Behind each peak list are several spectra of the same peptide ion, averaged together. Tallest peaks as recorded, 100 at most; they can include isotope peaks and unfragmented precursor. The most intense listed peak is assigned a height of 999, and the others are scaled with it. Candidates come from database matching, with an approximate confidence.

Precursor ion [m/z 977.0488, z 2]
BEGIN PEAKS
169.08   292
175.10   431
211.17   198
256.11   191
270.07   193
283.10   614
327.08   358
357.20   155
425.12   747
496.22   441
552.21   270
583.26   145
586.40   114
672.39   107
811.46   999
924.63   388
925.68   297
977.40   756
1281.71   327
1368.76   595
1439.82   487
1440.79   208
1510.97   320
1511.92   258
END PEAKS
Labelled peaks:
811.46  y_7
924.63  y_8 +L
1281.71  y_11 +LED
1368.76  y_12 +S
1439.82  y_13 +A
1510.97  y_14 +A
672.39  b_9
583.26  y_5-H2O
283.10  b_4-H2O
425.12  b_6-H2O
496.22  b_7-H2O
1440.79  y_13+i
1511.92  y_14+i
Candidate: AASAAAAASLEDLPLIDIIK
Estimated confidence: 90%
Mods: none; Matched intensity: 63%; Backbone bonds with an ion: 6 of 19

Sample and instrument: Taxon: Zea mays. Fragmentation was carried out by HCD. The fragment scans are low resolution (about ±0.5 m/z).